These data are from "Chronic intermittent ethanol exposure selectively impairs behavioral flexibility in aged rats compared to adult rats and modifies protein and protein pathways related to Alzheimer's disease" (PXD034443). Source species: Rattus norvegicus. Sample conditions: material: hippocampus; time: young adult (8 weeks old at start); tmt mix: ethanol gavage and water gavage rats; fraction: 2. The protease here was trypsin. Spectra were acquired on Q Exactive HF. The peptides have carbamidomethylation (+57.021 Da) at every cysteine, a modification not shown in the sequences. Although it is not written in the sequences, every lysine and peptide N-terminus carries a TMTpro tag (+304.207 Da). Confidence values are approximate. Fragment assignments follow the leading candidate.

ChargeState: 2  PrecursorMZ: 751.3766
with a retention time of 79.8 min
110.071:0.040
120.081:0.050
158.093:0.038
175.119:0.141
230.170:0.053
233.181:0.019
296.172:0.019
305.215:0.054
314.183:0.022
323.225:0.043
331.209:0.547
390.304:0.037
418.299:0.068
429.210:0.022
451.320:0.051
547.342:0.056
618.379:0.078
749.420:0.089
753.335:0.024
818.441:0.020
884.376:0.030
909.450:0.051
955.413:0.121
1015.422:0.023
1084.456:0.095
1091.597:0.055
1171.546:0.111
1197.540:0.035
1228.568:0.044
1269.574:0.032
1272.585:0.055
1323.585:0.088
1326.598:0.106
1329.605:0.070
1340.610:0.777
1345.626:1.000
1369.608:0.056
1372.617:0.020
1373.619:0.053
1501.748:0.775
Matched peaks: {"p+": 1501.748, "y3+": 331.209, "y1+": 175.119, "y8+": 955.413, "b7+": 1171.546, "y9+": 1084.456, "b4+": 749.420, "b3+": 618.379, "b1+": 418.299, "b2+": 547.342, "intact tag": 305.215, "b5+": 909.450, "imm. F": 120.081, "b8+": 1228.568, "y1-NH3+": 158.093, "a1+": 390.304, "y7+": 884.376, "y6+": 753.335, "y3-NH3+": 314.183, "y4-NH3+": 429.210}
Sequences that fit:
1. LEAMCFDGVR (prob. 99%)
Chemical formula: C58[13C]7H105N15[15N]2O19S2
Calculated mass: 1500.7390 Da
Precursor mass error: -0.2 ppm
Explained intensity: 48%
Cleavages seen: 8 of 9
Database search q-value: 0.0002
From protein: Eukaryotic translation initiation factor 1A (Eif1a, Q6VV72)
Residues: 47-56
Protein's organism: Rattus norvegicus
Precursor neutral mass: 1500.739 Da
Order not fixed by the main ion series: F6-D7